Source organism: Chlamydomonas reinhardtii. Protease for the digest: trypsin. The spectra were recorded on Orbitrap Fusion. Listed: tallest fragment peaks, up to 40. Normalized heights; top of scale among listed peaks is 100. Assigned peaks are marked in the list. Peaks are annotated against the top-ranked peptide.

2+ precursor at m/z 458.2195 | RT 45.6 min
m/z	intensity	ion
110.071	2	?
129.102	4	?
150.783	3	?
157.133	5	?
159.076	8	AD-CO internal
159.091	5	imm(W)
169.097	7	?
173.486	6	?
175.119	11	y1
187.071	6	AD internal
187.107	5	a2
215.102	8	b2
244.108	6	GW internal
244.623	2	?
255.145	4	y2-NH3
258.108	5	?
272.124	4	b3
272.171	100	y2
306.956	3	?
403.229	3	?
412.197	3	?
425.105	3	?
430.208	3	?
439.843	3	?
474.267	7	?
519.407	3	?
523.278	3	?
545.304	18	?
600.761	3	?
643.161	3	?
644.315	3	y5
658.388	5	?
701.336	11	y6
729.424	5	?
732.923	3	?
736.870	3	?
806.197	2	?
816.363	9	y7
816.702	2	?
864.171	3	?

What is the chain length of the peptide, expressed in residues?
Length: 8 residues.

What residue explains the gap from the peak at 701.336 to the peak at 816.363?
Gap: 115.027 | Match: aspartate (D) | Residue mass: 115.027

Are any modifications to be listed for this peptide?
Nope.

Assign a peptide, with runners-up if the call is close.
VDGWADPR
Conf.: very high
Other contenders: -

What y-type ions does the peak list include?
y1, y2, y5, y6 and y7.